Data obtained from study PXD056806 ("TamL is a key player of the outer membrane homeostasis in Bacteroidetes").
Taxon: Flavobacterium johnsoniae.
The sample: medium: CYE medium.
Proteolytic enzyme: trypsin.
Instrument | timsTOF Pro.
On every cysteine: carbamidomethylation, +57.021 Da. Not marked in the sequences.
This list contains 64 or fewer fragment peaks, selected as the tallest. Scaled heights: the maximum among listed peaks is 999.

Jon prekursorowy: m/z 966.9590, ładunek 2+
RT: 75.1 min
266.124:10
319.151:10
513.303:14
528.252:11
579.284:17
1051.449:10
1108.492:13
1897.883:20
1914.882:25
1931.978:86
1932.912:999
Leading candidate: HQAEIDSSCELIDFLR
Probability correct: 0.60
Other possibilities: anything else - 0.40
Observed mass: 1931.903 Da
Identified fragments: b2 266.124, b3-H2O 319.151, b5 579.284, prec 1932.912